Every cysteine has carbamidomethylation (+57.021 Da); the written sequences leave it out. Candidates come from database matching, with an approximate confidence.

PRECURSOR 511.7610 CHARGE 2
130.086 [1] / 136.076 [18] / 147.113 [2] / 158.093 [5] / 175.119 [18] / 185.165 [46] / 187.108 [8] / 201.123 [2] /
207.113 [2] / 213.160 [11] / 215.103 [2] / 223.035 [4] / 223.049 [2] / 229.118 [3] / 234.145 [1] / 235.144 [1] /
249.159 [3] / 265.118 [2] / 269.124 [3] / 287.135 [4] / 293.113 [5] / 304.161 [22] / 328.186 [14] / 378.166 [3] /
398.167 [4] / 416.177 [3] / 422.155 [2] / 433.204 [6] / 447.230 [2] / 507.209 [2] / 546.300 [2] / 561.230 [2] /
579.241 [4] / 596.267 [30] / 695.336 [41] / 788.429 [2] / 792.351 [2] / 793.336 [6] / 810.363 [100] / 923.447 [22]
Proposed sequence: VLDVYEER [very strong]
Molecular formula: C45H71N11O16 | Calculated monoisotopic mass: 1021.5080 Da | Observed mass: 1021.507 Da
Marked peaks: imm(Y) at 136.076, y1-NH3 at 158.093, y1 at 175.119, a2 at 185.165, internal DV-CO at 187.108, internal LD-CO at 201.123, b2 at 213.160, internal DV at 215.103, internal LD at 229.118, internal YE-CO at 265.118, y2-NH3 at 287.135, internal YE at 293.113, y2 at 304.161, b3 at 328.186, internal DVY at 378.166, y3-NH3 at 416.177, internal YEE at 422.155, y3 at 433.204, internal DVYE at 507.209, y4-NH3 at 579.241, y4 at 596.267, y5 at 695.336, y6-H2O at 792.351, y6-NH3 at 793.336, y6 at 810.363, y7 at 923.447

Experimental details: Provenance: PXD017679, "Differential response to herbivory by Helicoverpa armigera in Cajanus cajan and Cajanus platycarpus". Species sampled: Cajanus cajan. Conditions of this sample: material: leaf. Peptides were generated by digestion with trypsin. Recorded on Q Exactive HF.